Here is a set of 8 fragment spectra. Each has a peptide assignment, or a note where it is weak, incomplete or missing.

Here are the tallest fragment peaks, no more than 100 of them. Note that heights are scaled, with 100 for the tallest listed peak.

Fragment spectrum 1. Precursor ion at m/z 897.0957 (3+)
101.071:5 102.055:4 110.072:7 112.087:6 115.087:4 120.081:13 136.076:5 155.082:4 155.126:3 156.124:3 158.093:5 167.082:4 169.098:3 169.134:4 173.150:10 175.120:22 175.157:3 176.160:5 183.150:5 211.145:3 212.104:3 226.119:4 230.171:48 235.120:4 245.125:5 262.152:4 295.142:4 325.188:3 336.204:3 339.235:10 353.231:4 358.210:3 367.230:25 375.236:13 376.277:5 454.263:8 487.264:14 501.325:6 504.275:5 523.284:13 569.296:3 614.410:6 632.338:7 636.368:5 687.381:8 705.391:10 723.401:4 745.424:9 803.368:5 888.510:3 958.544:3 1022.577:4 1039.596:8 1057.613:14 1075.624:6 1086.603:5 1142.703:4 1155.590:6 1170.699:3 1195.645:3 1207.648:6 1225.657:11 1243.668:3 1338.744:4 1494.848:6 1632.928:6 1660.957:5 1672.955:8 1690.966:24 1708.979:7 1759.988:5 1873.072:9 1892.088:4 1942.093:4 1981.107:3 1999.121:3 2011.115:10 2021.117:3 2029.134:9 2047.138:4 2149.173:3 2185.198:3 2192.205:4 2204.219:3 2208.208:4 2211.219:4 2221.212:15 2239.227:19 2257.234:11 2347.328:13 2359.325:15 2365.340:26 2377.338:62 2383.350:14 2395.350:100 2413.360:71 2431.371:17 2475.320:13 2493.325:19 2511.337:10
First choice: [TMT6plex]-HSS[Phospho]IS[Phospho]PVRLPLNS[Phospho]SLGAELSR
Estimated confidence: possible, 45%
Next best: [TMT6plex]-HSS[Phospho]IS[Phospho]PVRLPLNSS[Phospho]LGAELSR [unlikely, 35%]; other [unlikely, 20%]
These differ only in where the modification sits.
Ion assignments for the leading candidate: 102.055 is imm(E), 110.072 is imm(H), 112.087 is imm(R-NH3), 158.093 is y1-NH3, 175.120 is y1, 230.171 is tag ion, 245.125 is y2-NH3, 262.152 is y2, 325.188 is internal-PLN, 339.235 is a1, 353.231 is internal-PVR, 358.210 is y3-NH3, 367.230 is b1, 375.236 is y3, 454.263 is b2, 504.275 is y4, 523.284 is b3-H3PO4, 632.338 is y6, 636.368 is b4-H3PO4, 745.424 is y7, 803.368 is b5-H3PO4, 1155.590 is b8-H3PO4, 1225.657 is y12-H3PO4, 1338.744 is y13-H3PO4, 1494.848 is y14-H3PO4, 1690.966 is y16-H3PO4

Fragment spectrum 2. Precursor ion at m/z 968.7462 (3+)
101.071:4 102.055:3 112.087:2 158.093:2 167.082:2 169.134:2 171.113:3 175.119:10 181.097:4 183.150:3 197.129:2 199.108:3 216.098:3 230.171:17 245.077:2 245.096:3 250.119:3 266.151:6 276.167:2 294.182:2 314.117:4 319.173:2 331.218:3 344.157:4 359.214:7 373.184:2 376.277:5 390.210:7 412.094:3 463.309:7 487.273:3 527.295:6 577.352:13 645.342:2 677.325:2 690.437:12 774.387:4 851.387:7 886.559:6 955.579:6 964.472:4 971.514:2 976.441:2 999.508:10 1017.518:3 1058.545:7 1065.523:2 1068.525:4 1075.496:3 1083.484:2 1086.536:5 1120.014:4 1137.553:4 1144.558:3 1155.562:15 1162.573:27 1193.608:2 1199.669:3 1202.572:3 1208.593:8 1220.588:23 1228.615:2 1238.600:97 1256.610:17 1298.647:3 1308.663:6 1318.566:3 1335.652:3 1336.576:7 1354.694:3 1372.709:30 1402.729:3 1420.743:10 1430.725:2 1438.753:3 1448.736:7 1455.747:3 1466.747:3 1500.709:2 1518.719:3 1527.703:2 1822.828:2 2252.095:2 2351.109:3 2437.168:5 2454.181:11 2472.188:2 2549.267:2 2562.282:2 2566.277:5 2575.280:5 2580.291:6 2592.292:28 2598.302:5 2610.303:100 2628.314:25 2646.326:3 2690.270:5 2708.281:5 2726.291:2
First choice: [TMT6plex]-EQGTESRS[Phospho]S[Phospho]T[Phospho]PLPTISSSAENTR
Estimated confidence: probable, 90%
Next best: [TMT6plex]-EQGTES[Phospho]RSS[Phospho]T[Phospho]PLPTISSSAENTR [unlikely, 5%]
These differ only in where the modification sits.
Modified residues: a TMT 6/10/11-plex tag on the N-terminus, phosphorylation on S8, phosphorylation on S9 and phosphorylation on T10
Molecular formula: C105[13C]4H186N32[15N]O53P3
Theoretical neutral mass: 2903.2191 Da
Share of listed intensity explained: 23%
Backbone bonds with an ion: 14 of 22
Protein: Lamina-associated polypeptide 2, isoform alpha (TMPO, P42166)
Protein positions: 151-173
Ion assignments for the leading candidate: 101.071 is imm(Q), 102.055 is imm(E), 112.087 is imm(R-NH3), 158.093 is y1-NH3, 175.119 is y1, 230.171 is tag ion, 276.167 is y2, 331.218 is a1, 359.214 is b1, 373.184 is y3-NH3, 390.210 is y3, 487.273 is b2, 645.342 is b4, 677.325 is y6, 774.387 is b5, 851.387 is y8, 964.472 is y9, 999.508 is b7-H2O, 1017.518 is b7, 1065.523 is y10, 1086.536 is b8-H3PO4, 1144.558 is y11-H2O, 1162.573 is y11, 1354.694 is y13-H2O, 1372.709 is y13, 1455.747 is y14-H3PO4

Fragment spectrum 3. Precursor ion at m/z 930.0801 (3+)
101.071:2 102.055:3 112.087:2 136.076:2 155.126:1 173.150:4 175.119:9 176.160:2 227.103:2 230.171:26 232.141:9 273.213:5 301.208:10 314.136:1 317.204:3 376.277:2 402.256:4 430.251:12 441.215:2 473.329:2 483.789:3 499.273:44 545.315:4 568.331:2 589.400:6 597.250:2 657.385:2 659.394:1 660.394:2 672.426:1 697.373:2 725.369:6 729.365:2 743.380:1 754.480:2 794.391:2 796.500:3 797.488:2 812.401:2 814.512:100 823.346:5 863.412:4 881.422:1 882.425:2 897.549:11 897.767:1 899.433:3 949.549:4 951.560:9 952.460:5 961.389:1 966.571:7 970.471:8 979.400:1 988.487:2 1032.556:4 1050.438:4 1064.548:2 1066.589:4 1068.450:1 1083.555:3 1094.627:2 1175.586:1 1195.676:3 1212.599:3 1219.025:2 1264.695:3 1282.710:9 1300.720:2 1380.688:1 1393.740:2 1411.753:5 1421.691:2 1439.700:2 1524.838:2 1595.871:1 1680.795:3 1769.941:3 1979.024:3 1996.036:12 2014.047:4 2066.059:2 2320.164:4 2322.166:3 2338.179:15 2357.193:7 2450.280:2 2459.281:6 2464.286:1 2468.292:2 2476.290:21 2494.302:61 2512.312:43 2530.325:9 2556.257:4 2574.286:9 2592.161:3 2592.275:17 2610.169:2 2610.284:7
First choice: [TMT6plex]-AES[Phospho]PESSAIESTQS[Phospho]T[Phospho]PQK[TMT6plex]GR
Estimated confidence: likely, 80%
Next best: [TMT6plex]-AES[Phospho]PESSAIES[Phospho]TQST[Phospho]PQK[TMT6plex]GR [unlikely, 10%]; [TMT6plex]-AES[Phospho]PESSAIEST[Phospho]QST[Phospho]PQK[TMT6plex]GR [unlikely, 5%]
These differ only in where the modification sits.
Protein: Sister chromatid cohesion protein PDS5 homolog B (PDS5B, Q9NTI5)
Protein positions: 1356-1375
Ion assignments for the leading candidate: 101.071 is imm(Q), 102.055 is imm(E), 112.087 is imm(R-NH3), 175.119 is y1, 230.171 is tag ion, 232.141 is y2, 273.213 is a1, 301.208 is b1, 314.136 is internal-PES, 402.256 is a2, 430.251 is b2, 499.273 is b3-H3PO4, 589.400 is y3, 597.250 is b3, 725.369 is b5-H3PO4, 797.488 is y5-NH3, 812.401 is b6-H3PO4, 814.512 is y5, 823.346 is b5, 897.549 is y6-H3PO4, 899.433 is b7-H3PO4, 970.471 is b8-H3PO4, 979.400 is b7-H2O, 1050.438 is b8-H2O, 1064.548 is y7-H3PO4, 1068.450 is b8, 1083.555 is b9-H3PO4, 1212.599 is b10-H3PO4, 1380.688 is y10-H3PO4

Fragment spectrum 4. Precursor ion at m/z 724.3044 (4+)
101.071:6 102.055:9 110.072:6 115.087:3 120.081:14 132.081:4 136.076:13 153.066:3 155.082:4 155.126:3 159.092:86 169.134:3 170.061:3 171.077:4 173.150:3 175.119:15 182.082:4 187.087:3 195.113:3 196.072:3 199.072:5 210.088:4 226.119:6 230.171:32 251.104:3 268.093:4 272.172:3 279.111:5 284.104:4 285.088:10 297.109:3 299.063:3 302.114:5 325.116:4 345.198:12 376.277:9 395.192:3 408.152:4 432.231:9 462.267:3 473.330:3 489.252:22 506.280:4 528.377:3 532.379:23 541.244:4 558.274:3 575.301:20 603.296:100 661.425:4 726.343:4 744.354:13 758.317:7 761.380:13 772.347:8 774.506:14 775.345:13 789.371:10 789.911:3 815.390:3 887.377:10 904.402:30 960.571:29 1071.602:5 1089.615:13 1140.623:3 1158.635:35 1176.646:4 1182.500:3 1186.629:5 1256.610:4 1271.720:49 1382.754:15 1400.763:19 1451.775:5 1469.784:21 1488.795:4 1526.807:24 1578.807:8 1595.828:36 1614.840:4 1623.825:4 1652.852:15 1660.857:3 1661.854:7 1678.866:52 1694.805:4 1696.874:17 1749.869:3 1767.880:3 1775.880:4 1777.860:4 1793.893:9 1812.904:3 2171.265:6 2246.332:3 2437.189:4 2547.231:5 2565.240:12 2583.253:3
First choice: [TMT6plex]-DSGNWDTS[Phospho]GS[Phospho]ELS[Phospho]EGELEK[TMT6plex]R
Estimated confidence: possible, 40%
Next best: [TMT6plex]-DSGNWDT[Phospho]S[Phospho]GSELS[Phospho]EGELEK[TMT6plex]R [unlikely, 35%]; [TMT6plex]-DSGNWDT[Phospho]SGS[Phospho]ELS[Phospho]EGELEK[TMT6plex]R [unlikely, 20%]
These differ only in where the modification sits.
Protein: Pre-mRNA-processing factor 40 homolog A (PRPF40A, O75400)
Protein positions: 926-945
Ion assignments for the leading candidate: 102.055 is imm(E), 159.092 is imm(W), 175.119 is y1, 230.171 is tag ion, 302.114 is internal-WD, 345.198 is b1, 432.231 is b2, 489.252 is b3, 532.379 is y2, 575.301 is a4, 603.296 is b4, 661.425 is y3, 761.380 is a5, 772.347 is b5-NH3, 774.506 is y4, 789.371 is b5, 887.377 is b6-NH3, 904.402 is b6, 960.571 is y6, 1071.602 is y7-H2O, 1089.615 is y7, 1158.635 is y8-H3PO4, 1256.610 is y8, 1271.720 is y9-H3PO4, 1400.763 is y10-H3PO4

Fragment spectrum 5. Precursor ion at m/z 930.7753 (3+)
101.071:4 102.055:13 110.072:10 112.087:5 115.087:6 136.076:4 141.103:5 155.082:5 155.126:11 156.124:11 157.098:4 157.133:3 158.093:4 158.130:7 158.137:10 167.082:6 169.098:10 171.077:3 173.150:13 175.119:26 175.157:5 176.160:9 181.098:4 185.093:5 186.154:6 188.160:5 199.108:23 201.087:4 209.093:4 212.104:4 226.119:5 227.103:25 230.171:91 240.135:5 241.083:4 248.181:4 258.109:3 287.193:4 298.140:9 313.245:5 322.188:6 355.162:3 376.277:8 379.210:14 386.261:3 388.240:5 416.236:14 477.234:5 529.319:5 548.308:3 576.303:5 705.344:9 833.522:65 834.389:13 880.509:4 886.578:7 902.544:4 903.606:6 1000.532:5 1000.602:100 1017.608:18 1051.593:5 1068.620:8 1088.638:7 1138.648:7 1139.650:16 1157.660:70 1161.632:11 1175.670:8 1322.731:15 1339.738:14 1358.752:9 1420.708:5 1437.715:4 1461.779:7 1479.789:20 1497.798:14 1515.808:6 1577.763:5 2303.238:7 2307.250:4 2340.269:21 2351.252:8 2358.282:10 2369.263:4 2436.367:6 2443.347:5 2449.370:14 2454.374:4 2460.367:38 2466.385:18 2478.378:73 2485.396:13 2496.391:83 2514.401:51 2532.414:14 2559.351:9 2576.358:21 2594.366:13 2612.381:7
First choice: [TMT6plex]-GEIK[TMT6plex]DSS[Phospho]PSS[Phospho]S[Phospho]PSPK[TMT6plex]GFR
Estimated confidence: unlikely, 20%
Next best: [TMT6plex]-GEIK[TMT6plex]DSSPS[Phospho]S[Phospho]S[Phospho]PSPK[TMT6plex]GFR [unlikely, 20%]; [TMT6plex]-GEIK[TMT6plex]DSS[Phospho]PS[Phospho]SS[Phospho]PSPK[TMT6plex]GFR [unlikely, 20%]; [TMT6plex]-GEIK[TMT6plex]DSS[Phospho]PS[Phospho]S[Phospho]SPSPK[TMT6plex]GFR [unlikely, 5%]; other [unlikely, 35%]
These differ only in where the modification sits.
Ion assignments for the leading candidate: 102.055 is imm(E), 112.087 is imm(R-NH3), 158.093 is y1-NH3, 175.119 is y1, 230.171 is tag ion, 287.193 is b1, 322.188 is y2, 379.210 is y3, 388.240 is a2, 416.236 is b2, 529.319 is b3, 833.522 is y5, 886.578 is b4, 902.544 is y6-H2O, 1017.608 is y7, 1088.638 is b6, 1157.660 is b7-H3PO4, 1437.715 is y11-H3PO4

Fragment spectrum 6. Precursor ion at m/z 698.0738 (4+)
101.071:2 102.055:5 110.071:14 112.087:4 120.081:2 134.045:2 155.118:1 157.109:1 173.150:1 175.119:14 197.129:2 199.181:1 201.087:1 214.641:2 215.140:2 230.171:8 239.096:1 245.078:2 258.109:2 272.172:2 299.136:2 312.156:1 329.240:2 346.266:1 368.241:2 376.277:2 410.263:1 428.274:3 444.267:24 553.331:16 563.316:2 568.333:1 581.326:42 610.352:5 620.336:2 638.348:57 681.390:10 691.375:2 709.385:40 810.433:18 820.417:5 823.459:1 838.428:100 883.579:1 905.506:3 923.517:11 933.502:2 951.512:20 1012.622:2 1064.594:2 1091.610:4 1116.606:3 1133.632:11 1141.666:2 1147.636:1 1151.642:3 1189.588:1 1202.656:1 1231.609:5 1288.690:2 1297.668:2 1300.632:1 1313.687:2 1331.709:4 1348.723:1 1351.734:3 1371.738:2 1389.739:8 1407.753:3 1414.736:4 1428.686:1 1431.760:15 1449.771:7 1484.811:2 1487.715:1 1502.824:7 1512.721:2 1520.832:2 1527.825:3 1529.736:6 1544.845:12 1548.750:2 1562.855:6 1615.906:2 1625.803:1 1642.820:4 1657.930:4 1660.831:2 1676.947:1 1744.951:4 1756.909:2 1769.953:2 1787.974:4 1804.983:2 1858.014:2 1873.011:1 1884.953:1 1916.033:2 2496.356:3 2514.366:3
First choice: [TMT6plex]-VDHGAEIIT[Phospho]QS[Phospho]PGRSSVAS[Phospho]PRR
Estimated confidence: possible, 55%
Next best: [TMT6plex]-VDHGAEIITQS[Phospho]PGRS[Phospho]SVAS[Phospho]PRR [unlikely, 15%]; [TMT6plex]-VDHGAEIITQS[Phospho]PGRSS[Phospho]VAS[Phospho]PRR [unlikely, 10%]; [TMT6plex]-VDHGAEIIT[Phospho]QSPGRS[Phospho]SVAS[Phospho]PRR [unlikely, 5%]
These differ only in where the modification sits.
Protein: Microtubule-associated protein 2 (MAP2, P11137)
Protein positions: 1772-1793
Ion assignments for the leading candidate: 101.071 is imm(Q), 102.055 is imm(E), 110.071 is imm(H), 112.087 is imm(R-NH3), 157.109 is y1-H2O, 175.119 is y1, 201.087 is internal-AE, 214.641 is y3^2, 230.171 is tag ion, 258.109 is internal-GAE, 329.240 is b1, 410.263 is y3-H2O, 428.274 is y3, 444.267 is b2, 553.331 is a3, 563.316 is b3-H2O, 568.333 is y5-H3PO4, 581.326 is b3, 610.352 is a4, 620.336 is b4-H2O, 638.348 is b4, 681.390 is a5, 691.375 is b5-H2O, 709.385 is b5, 810.433 is a6, 820.417 is b6-H2O, 838.428 is b6, 923.517 is a7, 933.502 is b7-H2O, 951.512 is b7, 1064.594 is b8, 1147.636 is b9-H3PO4, 1151.642 is y11-H3PO4, 1231.609 is y11-H2O

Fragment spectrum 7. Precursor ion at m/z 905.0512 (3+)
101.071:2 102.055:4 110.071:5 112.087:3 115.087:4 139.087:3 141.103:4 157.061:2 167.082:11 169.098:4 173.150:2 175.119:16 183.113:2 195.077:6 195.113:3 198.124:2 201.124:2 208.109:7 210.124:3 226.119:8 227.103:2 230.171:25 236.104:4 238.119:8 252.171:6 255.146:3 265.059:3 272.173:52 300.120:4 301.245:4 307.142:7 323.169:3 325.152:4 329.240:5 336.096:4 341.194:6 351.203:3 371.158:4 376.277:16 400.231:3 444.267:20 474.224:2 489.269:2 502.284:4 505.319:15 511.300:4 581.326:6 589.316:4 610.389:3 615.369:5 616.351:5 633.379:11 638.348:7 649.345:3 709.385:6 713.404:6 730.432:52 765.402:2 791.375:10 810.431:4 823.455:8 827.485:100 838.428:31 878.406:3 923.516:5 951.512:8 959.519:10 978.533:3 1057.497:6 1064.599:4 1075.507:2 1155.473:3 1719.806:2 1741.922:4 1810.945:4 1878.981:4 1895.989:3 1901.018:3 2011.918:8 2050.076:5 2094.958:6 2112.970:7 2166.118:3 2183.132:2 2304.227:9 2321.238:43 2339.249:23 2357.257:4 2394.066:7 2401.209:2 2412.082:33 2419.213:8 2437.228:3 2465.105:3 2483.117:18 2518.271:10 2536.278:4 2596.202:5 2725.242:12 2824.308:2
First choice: [TMT6plex]-VDHGAEIIT[Phospho]QS[Phospho]PGRSS[Phospho]VAS[Phospho]PR
Estimated confidence: possible, 45%
Next best: [TMT6plex]-VDHGAEIIT[Phospho]QS[Phospho]PGRS[Phospho]SVAS[Phospho]PR [unlikely, 35%]; [TMT6plex]-VDHGAEIITQS[Phospho]PGRS[Phospho]S[Phospho]VAS[Phospho]PR [unlikely, 10%]
These differ only in where the modification sits.
Protein: Microtubule-associated protein 2 (MAP2, P11137)
Protein positions: 1772-1792
Ion assignments for the leading candidate: 101.071 is imm(Q), 102.055 is imm(E), 110.071 is imm(H), 112.087 is imm(R-NH3), 175.119 is y1, 230.171 is tag ion, 255.146 is y2-NH3, 272.173 is y2, 301.245 is a1, 329.240 is b1, 336.096 is internal-AS[Phospho]P, 341.194 is y3-H3PO4, 444.267 is b2, 511.300 is y5-H3PO4, 581.326 is b3, 638.348 is b4, 709.385 is b5, 810.431 is a6, 838.428 is b6, 923.516 is a7, 951.512 is b7, 1064.599 is b8, 1075.507 is y10-H3PO4, 1155.473 is y10-H2O

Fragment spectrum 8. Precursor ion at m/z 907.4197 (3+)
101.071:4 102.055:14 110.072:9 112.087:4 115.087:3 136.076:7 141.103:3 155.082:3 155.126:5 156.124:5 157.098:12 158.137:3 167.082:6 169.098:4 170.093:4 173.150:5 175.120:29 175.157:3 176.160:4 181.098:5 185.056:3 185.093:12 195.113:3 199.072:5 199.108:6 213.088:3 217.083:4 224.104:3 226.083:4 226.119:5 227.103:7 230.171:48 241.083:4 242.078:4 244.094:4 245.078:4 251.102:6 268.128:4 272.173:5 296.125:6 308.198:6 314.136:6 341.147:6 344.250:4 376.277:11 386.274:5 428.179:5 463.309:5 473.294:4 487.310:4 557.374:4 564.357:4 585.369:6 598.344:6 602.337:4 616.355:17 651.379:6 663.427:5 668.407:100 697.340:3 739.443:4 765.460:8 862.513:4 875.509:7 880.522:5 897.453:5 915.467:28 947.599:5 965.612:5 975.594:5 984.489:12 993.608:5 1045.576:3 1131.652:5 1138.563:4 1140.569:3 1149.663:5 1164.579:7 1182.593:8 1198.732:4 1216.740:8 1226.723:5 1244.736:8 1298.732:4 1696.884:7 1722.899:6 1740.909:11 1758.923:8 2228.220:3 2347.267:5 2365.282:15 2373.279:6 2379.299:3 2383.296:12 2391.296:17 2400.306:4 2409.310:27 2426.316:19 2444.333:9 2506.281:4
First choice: [TMT6plex]-RAQTPPIS[Phospho]S[Phospho]LPTS[Phospho]PSDEVGRR
Estimated confidence: unlikely, 30%
Next best: [TMT6plex]-RAQTPPISS[Phospho]LPT[Phospho]S[Phospho]PSDEVGRR [unlikely, 15%]; [TMT6plex]-RAQTPPIS[Phospho]SLPT[Phospho]S[Phospho]PSDEVGRR [unlikely, 15%]; [TMT6plex]-RAQT[Phospho]PPISS[Phospho]LPTS[Phospho]PSDEVGRR [unlikely, 15%]; other [unlikely, 25%]
These differ only in where the modification sits.
Ion assignments for the leading candidate: 101.071 is imm(Q), 102.055 is imm(E), 112.087 is imm(R-NH3), 175.120 is y1, 230.171 is tag ion, 308.198 is internal-PPI, 386.274 is b1, 487.310 is y4, 557.374 is a3, 585.369 is b3, 598.344 is y5-H2O, 616.355 is y5, 668.407 is b4-H2O, 765.460 is b5-H2O, 862.513 is b6-H2O, 880.522 is b6, 897.453 is y8-H2O, 915.467 is y8, 965.612 is a7, 975.594 is b7-H2O, 984.489 is y9-H3PO4, 993.608 is b7, 1182.593 is y11-H3PO4

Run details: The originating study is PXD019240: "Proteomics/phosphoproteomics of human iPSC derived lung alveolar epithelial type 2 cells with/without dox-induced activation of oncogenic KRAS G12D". Sample source (organism): Homo sapiens. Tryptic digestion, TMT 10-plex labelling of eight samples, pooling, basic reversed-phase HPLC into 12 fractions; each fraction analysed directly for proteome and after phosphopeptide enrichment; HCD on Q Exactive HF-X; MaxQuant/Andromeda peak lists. The proteins underwent trypsin digestion. Spectrometer: Q Exactive HF-X. The peak lists were processed by MaxQuant, which moves fragments of known charge to their 1+ m/z.